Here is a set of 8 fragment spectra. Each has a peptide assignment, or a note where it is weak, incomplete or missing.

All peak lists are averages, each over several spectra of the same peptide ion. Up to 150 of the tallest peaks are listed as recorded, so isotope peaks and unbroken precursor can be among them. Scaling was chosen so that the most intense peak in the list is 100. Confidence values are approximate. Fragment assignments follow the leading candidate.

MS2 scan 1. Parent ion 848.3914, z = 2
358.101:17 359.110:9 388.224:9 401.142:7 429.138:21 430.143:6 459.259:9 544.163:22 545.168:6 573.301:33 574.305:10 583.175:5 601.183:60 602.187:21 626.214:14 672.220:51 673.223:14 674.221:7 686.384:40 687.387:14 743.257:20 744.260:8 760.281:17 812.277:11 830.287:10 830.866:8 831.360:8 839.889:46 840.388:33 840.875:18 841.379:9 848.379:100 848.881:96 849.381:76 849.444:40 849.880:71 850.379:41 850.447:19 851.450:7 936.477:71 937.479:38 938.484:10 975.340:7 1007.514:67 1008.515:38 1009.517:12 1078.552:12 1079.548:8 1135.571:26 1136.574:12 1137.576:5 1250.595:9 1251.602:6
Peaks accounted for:
358.101	b3-NH3
359.110	int DADG
388.224	y4
429.138	b4-NH3
430.143	b4-NH3 13C
459.259	y5
544.163	b5-NH3
545.168	b5-NH3 13C
573.301	y6
574.305	y6 13C
601.183	b6-NH3
602.187	b6-NH3 13C
672.220	b7-NH3
673.223	b7-NH3 13C
674.221	b7-NH3 13C2
686.384	y7
687.387	y7 13C
743.257	b8-NH3
744.260	b8-NH3 13C
760.281	b8
830.287	b9-NH3
848.379	precursor 2+
848.881	precursor 2+ 13C
849.381	precursor 2+ 13C2
849.880	precursor 2+ 13C3
936.477	y9
937.479	y9 13C
938.484	y9 13C2
1007.514	y10
1008.515	y10 13C
1009.517	y10 13C2
1078.552	y11
1079.548	y11 13C
1135.571	y12
1136.574	y12 13C
1137.576	y12 13C2
1250.595	y13
1251.602	y13 13C
First choice: QMDADGAASYINAAAAR
Confidence: 99%
Intensity explained: 80%
Backbone bonds with an ion: 9 of 16

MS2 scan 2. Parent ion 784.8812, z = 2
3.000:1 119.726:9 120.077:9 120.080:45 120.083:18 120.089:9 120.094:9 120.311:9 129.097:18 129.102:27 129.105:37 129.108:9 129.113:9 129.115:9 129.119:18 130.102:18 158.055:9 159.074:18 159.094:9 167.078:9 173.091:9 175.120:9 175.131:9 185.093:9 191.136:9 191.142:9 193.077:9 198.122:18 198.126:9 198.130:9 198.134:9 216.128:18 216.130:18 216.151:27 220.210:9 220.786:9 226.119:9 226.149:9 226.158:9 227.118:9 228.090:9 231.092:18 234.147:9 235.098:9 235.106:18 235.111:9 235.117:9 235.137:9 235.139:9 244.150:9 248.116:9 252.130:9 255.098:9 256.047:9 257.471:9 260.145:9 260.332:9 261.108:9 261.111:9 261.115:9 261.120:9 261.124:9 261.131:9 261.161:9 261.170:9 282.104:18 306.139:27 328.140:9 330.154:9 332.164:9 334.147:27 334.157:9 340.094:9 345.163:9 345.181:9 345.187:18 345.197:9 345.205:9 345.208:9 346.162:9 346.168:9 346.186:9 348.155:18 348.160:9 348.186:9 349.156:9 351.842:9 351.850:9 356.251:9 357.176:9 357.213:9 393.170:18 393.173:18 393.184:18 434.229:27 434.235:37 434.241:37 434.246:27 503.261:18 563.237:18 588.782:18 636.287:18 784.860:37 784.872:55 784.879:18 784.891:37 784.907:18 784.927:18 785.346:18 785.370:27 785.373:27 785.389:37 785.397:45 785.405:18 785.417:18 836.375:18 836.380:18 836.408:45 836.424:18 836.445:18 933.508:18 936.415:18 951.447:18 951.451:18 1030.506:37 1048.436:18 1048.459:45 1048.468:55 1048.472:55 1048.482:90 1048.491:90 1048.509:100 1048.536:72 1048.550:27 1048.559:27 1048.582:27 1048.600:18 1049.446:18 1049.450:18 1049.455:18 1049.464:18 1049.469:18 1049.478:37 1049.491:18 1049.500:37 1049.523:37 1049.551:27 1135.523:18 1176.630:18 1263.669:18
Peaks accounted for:
120.080	imm F
129.113	imm R
159.074	b2
175.120	y1
244.150	y2-H2O
306.139	b3
345.187	y3-H2O
346.168	y3-NH3
393.173	b4
434.235	y4
434.241	int AFSK
503.261	b5-H2O
588.782	y11 2+
636.287	y6
784.879	precursor 2+
836.408	y8
951.447	y9
1030.506	y10-H2O
1048.491	y10
1135.523	b11
1176.630	y11
First choice: SAFSKPDSLSDATSR
Confidence: 99%
Intensity explained: 19%
Backbone bonds with an ion: 9 of 14

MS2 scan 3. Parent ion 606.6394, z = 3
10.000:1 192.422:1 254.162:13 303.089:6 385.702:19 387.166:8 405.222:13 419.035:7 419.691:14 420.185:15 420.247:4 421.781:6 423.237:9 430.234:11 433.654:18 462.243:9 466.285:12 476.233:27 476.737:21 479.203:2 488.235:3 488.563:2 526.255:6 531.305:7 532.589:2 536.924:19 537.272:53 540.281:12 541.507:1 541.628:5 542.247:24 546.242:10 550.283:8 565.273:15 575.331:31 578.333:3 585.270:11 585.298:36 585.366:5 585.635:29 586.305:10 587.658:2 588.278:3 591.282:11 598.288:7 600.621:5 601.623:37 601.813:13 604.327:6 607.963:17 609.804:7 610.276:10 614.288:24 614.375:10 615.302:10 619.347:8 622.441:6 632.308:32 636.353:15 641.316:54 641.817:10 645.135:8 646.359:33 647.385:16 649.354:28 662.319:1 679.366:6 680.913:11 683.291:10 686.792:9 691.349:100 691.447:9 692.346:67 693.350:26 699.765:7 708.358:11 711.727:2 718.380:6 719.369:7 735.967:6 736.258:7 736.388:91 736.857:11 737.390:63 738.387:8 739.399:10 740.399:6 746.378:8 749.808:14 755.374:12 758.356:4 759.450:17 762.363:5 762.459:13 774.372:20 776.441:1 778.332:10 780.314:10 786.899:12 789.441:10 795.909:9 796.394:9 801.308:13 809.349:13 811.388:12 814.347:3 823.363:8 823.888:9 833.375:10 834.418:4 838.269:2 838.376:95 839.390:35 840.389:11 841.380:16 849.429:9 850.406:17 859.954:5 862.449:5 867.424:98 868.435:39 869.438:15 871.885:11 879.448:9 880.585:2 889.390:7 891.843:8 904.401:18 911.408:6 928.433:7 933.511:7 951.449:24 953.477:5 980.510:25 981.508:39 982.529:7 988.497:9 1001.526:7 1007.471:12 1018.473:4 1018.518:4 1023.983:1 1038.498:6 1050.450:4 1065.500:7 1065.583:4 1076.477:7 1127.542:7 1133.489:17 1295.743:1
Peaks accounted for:
254.162	b2
405.222	b4-NH3
419.691	b8 2+
476.233	b9 2+
476.737	b9 2+ 13C
537.272	b5
546.242	int PGM(ox)LM
585.270	b11 2+
585.298	precursor-CH4SO 3+
585.635	precursor-CH4SO 3+ 13C
600.621	precursor-H2O 3+
632.308	y11-H2O 2+
641.316	y11 2+
641.817	y11 2+ 13C
649.354	y5
691.349	b7
692.346	b7 13C
693.350	b7 13C2
718.380	y6-H2O
719.369	y6-NH3
736.388	y6
737.390	y6 13C
738.387	y6 13C2
774.372	b8-CH4SO
838.376	b8
839.390	b8 13C
840.389	b8 13C2
849.429	y7-H2O
850.406	y7-NH3
867.424	y7
868.435	y7 13C
869.438	y7 13C2
951.449	b9
980.510	y8
1127.542	y9
First choice: RPPADPGM(ox)LMSNLFQK
Confidence: 90%
Intensity explained: 51%
Backbone bonds with an ion: 7 of 15

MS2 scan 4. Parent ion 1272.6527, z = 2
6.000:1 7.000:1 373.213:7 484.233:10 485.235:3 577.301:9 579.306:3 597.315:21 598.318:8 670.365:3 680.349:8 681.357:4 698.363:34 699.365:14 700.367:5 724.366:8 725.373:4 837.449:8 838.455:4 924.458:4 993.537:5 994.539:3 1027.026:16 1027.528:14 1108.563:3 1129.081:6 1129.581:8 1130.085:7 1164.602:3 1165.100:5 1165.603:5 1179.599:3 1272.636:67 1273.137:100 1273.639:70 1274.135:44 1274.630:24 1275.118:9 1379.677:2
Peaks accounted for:
373.213	y3
484.233	b5
485.235	b5 13C
577.301	y5
579.306	b6-H2O
597.315	b6
598.318	b6 13C
670.365	a7
680.349	b7-H2O
681.357	b7-H2O 13C
698.363	b7
699.365	b7 13C
700.367	b7 13C2
724.366	y6
725.373	y6 13C
837.449	y7
838.455	y7 13C
993.537	y9
994.539	y9 13C
1108.563	y10
1129.081	y21 2+
1129.581	y21 2+ 13C
1130.085	y21 2+ 13C2
1164.602	y22 2+
1165.100	y22 2+ 13C
1165.603	y22 2+ 13C2
1179.599	y11
1272.636	precursor 2+
1273.137	precursor 2+ 13C
1273.639	precursor 2+ 13C2
1274.135	precursor 2+ 13C3
1379.677	y13
First choice: TDAPVITPQELAEADGVLFGFPTR
Confidence: 99%
Intensity explained: 88%
Backbone bonds with an ion: 13 of 23

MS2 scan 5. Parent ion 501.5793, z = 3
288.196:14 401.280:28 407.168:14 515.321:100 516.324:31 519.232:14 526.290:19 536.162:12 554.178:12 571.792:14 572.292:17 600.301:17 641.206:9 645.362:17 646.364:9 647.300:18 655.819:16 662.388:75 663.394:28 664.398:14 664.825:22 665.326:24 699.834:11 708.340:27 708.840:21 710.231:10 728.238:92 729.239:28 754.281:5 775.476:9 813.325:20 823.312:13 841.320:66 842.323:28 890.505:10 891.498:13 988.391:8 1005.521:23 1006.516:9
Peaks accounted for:
288.196	y2
401.280	y3
515.321	y4
516.324	y4 13C
571.792	y9 2+
572.292	y9 2+ 13C
600.301	y10 2+
645.362	y5-NH3
646.364	y5-NH3 13C
662.388	y5
663.394	y5 13C
664.398	y5 13C2
699.834	y12-NH3 2+
708.340	y12 2+
708.840	y12 2+ 13C
710.231	b7-H2O
728.238	b7
729.239	b7 13C
775.476	y6
813.325	a8
823.312	b8-H2O
841.320	b8
842.323	b8 13C
890.505	y7
988.391	b9
1005.521	y8
1006.516	y8 13C
First choice: SSEGHDDIFNLLR
Confidence: 99%
Intensity explained: 81%
Backbone bonds with an ion: 10 of 12

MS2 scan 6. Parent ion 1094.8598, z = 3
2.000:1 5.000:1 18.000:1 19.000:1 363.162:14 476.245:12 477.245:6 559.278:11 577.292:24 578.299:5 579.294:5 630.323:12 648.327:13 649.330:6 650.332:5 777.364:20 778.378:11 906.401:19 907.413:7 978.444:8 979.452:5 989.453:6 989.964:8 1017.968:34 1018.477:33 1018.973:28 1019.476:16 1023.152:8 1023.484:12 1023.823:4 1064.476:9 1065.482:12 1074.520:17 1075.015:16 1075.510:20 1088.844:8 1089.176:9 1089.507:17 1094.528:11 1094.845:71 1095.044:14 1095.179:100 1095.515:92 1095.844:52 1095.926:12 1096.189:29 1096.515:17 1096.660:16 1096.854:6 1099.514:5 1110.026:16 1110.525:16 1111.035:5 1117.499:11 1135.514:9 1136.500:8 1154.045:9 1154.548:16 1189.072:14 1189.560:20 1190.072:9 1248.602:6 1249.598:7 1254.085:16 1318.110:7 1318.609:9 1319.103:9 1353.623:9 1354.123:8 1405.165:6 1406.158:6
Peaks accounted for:
363.162	b3
476.245	b4
477.245	b4 13C
559.278	b5-H2O
577.292	b5
578.299	b5 13C
630.323	b6-H2O
648.327	b6
649.330	b6 13C
777.364	b7
778.378	b7 13C
906.401	b8
907.413	b8 13C
989.453	y19 2+
989.964	y19 2+ 13C
1017.968	y20 2+
1018.477	y20 2+ 13C
1018.973	y20 2+ 13C2
1019.476	y20 2+ 13C3
1023.152	y30 3+
1023.484	y30 3+ 13C
1023.823	y30 3+ 13C2
1064.476	b10
1065.482	y21-H2O 2+
1074.520	y21 2+
1075.015	y21 2+ 13C
1075.510	y21 2+ 13C2
1088.844	precursor-H2O 3+
1089.176	precursor-H2O 3+ 13C
1089.507	precursor-H2O 3+ 13C2
1094.845	precursor 3+
1095.179	precursor 3+ 13C
1095.515	precursor 3+ 13C2
1095.844	precursor 3+ 13C3
1110.026	y22 2+
1110.525	y22 2+ 13C
1111.035	y22 2+ 13C2
1117.499	b11-H2O
1135.514	b11
1136.500	b11 13C
1189.072	y24 2+
1189.560	y24 2+ 13C
1190.072	y24 2+ 13C2
1248.602	b12
1249.598	b12 13C
1318.110	y26 2+
1318.609	y26 2+ 13C
1319.103	y26 2+ 13C2
1353.623	y27 2+
1354.123	y27 2+ 13C
First choice: SQFLTAEEASALGFDSASTVLIDGAHTEESAK
Confidence: 90%
Intensity explained: 83%
Backbone bonds with an ion: 11 of 31

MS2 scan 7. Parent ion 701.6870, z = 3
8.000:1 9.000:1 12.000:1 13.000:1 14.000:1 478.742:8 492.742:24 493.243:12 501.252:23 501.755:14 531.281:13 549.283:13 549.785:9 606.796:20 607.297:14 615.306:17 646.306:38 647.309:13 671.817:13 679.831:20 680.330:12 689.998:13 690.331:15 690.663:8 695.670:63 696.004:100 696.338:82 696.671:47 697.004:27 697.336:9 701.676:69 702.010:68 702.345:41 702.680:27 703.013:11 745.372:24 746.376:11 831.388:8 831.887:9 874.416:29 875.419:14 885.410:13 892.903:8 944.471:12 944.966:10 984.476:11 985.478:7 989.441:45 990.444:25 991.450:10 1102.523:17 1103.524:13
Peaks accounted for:
492.742	b9-NH3 2+
493.243	b9-NH3 2+ 13C
501.252	b9 2+
501.755	b9 2+ 13C
531.281	y5
549.283	b10-NH3 2+
549.785	b10-NH3 2+ 13C
606.796	b11-NH3 2+
607.297	b11-NH3 2+ 13C
615.306	b11 2+
646.306	y6
647.309	y6 13C
679.831	b12 2+
680.330	b12 2+ 13C
695.670	precursor-H2O 3+
696.004	precursor-NH3 3+
696.338	precursor-NH3 3+ 13C
696.671	precursor-NH3 3+ 13C2
697.004	precursor-NH3 3+ 13C3
701.676	precursor 3+
702.010	precursor 3+ 13C
702.345	precursor 3+ 13C2
702.680	precursor 3+ 13C3
745.372	y7
746.376	y7 13C
831.388	y15 2+
831.887	y15 2+ 13C
874.416	y8
875.419	y8 13C
885.410	b8-NH3
944.471	y17 2+
944.966	y17 2+ 13C
984.476	b9-NH3
985.478	b9-NH3 13C
989.441	y9
990.444	y9 13C
991.450	y9 13C2
1102.523	y10
1103.524	y10 13C
First choice: QSLLHAHDVLDEVDNNVGK
Confidence: 90%
Intensity explained: 92%
Backbone bonds with an ion: 8 of 18

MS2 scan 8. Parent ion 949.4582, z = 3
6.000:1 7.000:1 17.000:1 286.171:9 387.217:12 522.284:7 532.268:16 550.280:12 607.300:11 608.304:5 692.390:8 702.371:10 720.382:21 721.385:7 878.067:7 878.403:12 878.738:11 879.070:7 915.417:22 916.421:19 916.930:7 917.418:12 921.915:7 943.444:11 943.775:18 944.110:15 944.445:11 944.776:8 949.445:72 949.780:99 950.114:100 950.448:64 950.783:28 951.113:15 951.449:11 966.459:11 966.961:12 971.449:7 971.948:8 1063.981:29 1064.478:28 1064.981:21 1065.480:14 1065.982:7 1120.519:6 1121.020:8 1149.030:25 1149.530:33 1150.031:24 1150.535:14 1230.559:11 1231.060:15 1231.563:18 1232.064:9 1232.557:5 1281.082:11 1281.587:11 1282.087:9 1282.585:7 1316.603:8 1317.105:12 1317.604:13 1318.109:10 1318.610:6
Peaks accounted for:
286.171	b3
387.217	b4
522.284	a5
532.268	b5-H2O
550.280	b5
607.300	b6
608.304	b6 13C
692.390	a7
702.371	b7-H2O
720.382	b7
721.385	b7 13C
878.067	y24 3+
878.403	y24 3+ 13C
878.738	y24 3+ 13C2
879.070	y24 3+ 13C3
915.417	y8
916.421	y8 13C
917.418	y8 13C2
943.444	precursor-H2O 3+
943.775	precursor-H2O 3+ 13C
944.110	precursor-H2O 3+ 13C2
944.445	precursor-H2O 3+ 13C3
949.445	precursor 3+
949.780	precursor 3+ 13C
950.114	precursor 3+ 13C2
950.448	precursor 3+ 13C3
966.459	b18 2+
966.961	b18 2+ 13C
1063.981	y19 2+
1064.478	y19 2+ 13C
1064.981	y19 2+ 13C2
1065.480	y19 2+ 13C3
1120.519	y20 2+
1121.020	y20 2+ 13C
1149.030	y21 2+
1149.530	y21 2+ 13C
1150.031	y21 2+ 13C2
1150.535	y21 2+ 13C3
1230.559	y22 2+
1231.060	y22 2+ 13C
1231.563	y22 2+ 13C2
1232.064	y22 2+ 13C3
1281.082	y23 2+
1281.587	y23 2+ 13C
1282.087	y23 2+ 13C2
1282.585	y23 2+ 13C3
1316.603	y24 2+
1317.105	y24 2+ 13C
1317.604	y24 2+ 13C2
1318.109	y24 2+ 13C3
First choice: TLATYGIN(deam)AVC(cam)THLGC(cam)VVPWNGAENK
Confidence: 55%
Runners-up: TLATYGINAVC(cam)THLGC(cam)VVPWN(deam)GAENK, probability 30%; TLATYGINAVC(cam)THLGC(cam)VVPWNGAEN(deam)K, probability 5%
Too few site-determining ions to place the modification firmly.

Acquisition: The sample derives from Zea mays. Fragmentation was carried out by CID.